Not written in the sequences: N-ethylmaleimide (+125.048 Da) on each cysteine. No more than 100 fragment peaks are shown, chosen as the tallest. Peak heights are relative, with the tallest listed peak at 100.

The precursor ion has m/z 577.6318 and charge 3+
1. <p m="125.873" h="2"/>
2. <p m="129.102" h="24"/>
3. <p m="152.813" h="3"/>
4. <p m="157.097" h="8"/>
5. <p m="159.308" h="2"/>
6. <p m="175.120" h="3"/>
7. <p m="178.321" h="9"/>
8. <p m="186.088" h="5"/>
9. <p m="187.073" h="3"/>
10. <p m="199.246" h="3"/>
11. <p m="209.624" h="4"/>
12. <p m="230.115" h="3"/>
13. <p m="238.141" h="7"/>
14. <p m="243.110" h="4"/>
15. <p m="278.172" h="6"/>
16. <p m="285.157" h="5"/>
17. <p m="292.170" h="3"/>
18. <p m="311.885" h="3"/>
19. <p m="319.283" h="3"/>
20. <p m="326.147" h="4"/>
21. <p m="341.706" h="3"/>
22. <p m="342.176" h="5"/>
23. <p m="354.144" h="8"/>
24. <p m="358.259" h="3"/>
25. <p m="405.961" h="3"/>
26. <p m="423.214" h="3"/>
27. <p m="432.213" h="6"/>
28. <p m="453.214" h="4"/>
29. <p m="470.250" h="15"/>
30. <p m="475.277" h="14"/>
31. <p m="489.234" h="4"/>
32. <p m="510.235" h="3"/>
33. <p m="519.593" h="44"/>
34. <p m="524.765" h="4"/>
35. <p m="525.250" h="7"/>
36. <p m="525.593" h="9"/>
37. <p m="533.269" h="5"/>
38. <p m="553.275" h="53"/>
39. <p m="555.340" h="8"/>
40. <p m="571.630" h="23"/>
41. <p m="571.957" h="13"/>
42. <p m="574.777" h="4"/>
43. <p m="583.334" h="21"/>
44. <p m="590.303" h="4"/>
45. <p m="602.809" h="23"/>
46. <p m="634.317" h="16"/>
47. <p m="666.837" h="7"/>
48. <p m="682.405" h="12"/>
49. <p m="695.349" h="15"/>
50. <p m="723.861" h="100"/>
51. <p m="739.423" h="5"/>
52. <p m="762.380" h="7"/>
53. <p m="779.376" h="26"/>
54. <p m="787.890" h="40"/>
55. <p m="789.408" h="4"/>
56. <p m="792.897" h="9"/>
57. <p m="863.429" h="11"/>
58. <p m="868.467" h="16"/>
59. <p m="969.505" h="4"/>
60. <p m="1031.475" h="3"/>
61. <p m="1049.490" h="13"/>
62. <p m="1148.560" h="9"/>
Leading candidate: RAGQGIVGETQTDRDK
How sure: 0.99
Modified residues: none; Mass error: +1.6 ppm; Matched intensity: 63%; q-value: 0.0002; Precursor neutral mass: 1729.874 Da; Order not fixed by the main ion series: A2-G3, Q4-G5, R14-D15
Fragment annotation:
129.102	y1-H2O+
157.097	internal-VG
186.088	internal-GQ
187.073	internal-GE
209.624	y3++
230.115	internal-TQ
243.110	internal-GQG
292.170	b6++
341.706	b7++
423.214	y7-H2O++
432.213	y7++
453.214	b5-NH3+
470.250	b5+
525.250	y9++
533.269	y4+
555.340	a6+
571.630	p-H2O+++
571.957	p-NH3+++
574.777	y10++
583.334	b6+
634.317	y5+
682.405	b7+
723.861	y13++
739.423	b8+
762.380	y6+
779.376	y15-NH3++
787.890	y15++
792.897	b15++
863.429	y7+
868.467	b9+
969.505	b10+
1031.475	y9-H2O+
1049.490	y9+
1148.560	y10+

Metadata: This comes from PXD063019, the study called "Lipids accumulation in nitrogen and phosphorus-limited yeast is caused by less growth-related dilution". The study covers Yarrowia lipolytica and Rhodotorula toruloides. The peptides result from digestion with trypsin. The spectra were recorded with HCD fragmentation.